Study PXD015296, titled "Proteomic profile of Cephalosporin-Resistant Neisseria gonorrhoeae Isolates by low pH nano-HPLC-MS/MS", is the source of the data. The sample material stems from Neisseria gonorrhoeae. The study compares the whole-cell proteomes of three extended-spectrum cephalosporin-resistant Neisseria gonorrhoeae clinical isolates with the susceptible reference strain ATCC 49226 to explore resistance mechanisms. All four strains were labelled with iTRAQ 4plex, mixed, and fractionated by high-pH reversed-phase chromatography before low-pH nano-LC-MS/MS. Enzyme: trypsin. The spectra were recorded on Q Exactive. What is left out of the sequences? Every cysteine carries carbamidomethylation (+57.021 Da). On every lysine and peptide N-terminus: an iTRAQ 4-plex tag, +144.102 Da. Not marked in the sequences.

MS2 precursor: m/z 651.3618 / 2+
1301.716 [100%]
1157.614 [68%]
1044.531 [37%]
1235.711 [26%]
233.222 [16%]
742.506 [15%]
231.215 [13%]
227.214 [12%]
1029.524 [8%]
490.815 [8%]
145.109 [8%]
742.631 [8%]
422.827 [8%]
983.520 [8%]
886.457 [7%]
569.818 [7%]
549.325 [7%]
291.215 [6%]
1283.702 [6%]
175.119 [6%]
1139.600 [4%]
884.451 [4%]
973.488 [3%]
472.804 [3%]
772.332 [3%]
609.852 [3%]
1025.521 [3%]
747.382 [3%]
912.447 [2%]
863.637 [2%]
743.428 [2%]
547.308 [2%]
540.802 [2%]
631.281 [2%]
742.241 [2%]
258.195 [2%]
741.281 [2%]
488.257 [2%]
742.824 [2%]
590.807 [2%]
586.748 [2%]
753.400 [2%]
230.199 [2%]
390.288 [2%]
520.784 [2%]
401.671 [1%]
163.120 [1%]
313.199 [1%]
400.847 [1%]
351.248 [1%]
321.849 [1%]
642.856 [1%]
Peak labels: no ion series assigned
Proposed peptide: none found